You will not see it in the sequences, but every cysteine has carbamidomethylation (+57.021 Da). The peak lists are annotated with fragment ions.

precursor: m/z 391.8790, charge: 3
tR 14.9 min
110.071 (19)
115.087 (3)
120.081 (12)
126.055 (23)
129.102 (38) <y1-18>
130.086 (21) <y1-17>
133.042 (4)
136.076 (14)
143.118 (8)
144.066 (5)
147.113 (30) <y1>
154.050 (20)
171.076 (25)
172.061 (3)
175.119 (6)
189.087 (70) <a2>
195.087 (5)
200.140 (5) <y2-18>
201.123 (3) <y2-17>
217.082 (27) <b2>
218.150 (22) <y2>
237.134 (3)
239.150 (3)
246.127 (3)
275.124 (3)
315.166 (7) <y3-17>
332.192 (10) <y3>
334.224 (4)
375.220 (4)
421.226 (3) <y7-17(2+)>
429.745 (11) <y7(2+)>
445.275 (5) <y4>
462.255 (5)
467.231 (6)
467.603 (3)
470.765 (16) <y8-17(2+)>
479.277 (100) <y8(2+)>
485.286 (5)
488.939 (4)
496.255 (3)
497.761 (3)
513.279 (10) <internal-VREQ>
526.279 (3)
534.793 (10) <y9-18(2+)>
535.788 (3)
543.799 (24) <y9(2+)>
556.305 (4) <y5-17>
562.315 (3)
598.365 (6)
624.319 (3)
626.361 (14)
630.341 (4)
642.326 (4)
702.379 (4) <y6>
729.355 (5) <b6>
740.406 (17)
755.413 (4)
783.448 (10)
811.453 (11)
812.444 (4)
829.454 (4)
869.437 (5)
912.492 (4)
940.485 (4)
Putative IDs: {"SEVREQINAK": 0.99}
Theoretical neutral mass: 1172.6149 Da | Precursor error: +0.2 ppm | Bond coverage: 8 of 9 | Neutral mass: 1172.615 Da

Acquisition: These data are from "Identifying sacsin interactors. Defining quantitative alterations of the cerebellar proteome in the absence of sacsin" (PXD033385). The study covers Homo sapiens and Mus musculus. The study asks what sacsin, the protein lost in the neurodegenerative ataxia ARSACS, does in neurons. Endogenous sacsin was immunoprecipitated from SH-SY5Y cells differentiated into neurons, with SACS knockout cells as the negative control, to find its interactors. Label-free proteomics compared cerebella of 5-month-old Sacs knockout and wild-type mice (3 each, each injected twice). Digestion was done with trypsin. Fragmentation by HCD.